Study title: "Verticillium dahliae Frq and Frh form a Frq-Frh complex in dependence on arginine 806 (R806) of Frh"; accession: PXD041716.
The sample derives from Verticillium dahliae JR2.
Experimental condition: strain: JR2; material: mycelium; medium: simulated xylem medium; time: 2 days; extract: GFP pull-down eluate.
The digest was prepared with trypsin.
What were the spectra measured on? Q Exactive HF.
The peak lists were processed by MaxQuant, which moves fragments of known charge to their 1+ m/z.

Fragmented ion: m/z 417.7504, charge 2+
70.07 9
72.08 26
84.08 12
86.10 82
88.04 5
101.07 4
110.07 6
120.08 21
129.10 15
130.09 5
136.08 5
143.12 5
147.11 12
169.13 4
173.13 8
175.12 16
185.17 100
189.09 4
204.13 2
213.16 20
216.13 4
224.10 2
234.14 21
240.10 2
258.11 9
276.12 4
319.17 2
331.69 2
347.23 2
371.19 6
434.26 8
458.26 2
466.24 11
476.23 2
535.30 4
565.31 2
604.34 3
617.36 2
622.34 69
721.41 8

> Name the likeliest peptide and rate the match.
LVSTSLSK [near certain]

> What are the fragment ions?
185.17 is a2; 86.10 is L/I immonium; 622.34 is y6; 72.08 is V immonium; 234.14 is y2; 213.16 is b2; 129.10 is y1-H2O; 84.08 is K-NH3 immonium; 147.11 is y1; 258.11 is int(STS-H2O); 721.41 is y7; 434.26 is y4; 130.09 is y1-NH3; 216.13 is y2-H2O; 189.09 is int(ST); 276.12 is int(STS); 604.34 is y6-H2O; 347.23 is y3

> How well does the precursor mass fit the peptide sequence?
The calculated m/z comes out at 417.7502, for an error of +0.5 ppm.

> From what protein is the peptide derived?
Aminopeptidase (BJF96_g538, A0AA44WRC2), residues 823 to 830 (shared; other genes: 1).

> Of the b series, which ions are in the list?
b2.

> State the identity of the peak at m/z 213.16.
Ion b2 is the peak at m/z 213.16: the first 2 residues (LV), charge 1+.